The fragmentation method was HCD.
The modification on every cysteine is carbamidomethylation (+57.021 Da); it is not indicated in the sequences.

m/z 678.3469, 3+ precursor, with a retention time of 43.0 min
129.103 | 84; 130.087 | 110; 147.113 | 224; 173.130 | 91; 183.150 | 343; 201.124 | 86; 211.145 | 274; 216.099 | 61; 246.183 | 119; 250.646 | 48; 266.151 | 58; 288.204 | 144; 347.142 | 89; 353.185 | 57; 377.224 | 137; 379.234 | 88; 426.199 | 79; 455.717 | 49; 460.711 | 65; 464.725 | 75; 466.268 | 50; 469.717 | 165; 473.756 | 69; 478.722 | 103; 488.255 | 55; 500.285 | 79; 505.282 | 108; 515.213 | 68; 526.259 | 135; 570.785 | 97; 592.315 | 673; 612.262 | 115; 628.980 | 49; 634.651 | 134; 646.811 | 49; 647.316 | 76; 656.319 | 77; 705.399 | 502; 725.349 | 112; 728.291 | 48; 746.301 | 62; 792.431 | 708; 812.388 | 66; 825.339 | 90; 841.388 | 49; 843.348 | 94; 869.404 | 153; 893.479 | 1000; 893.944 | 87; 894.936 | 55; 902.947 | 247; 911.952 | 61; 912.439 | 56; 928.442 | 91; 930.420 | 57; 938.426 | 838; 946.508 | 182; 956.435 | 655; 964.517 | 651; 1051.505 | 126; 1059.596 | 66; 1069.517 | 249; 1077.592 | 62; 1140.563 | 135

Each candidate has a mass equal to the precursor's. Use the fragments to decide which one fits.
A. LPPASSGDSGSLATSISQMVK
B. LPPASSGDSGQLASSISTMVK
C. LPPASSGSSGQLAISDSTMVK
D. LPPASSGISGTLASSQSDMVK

The answer is A.

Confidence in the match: 95%
What each peak is:
893.479 y8
938.426 b11-H2O
792.431 y7
592.315 y5
956.435 b11
964.517 y9
705.399 y6
183.150 a2
211.145 b2
1069.517 b12
902.947 y19-H2O 2+
147.113 y1
946.508 y9-H2O
869.404 b10
377.224 y3
1140.563 b13
1051.505 b12-H2O
246.183 y2
725.349 b8
130.087 y1-NH3
505.282 y4
173.130 internal SL-CO
928.442 a11
347.142 internal SQM
379.234 b4
201.124 internal SL
129.103 y1-H2O
473.756 y9-H2O 2+
515.213 internal PASSGD
1059.596 y10-H2O
812.388 b9
1077.592 y10
216.099 internal SQ
911.952 y19 2+
266.151 internal PPA
353.185 internal PPAS
488.255 y4-NH3
466.268 b5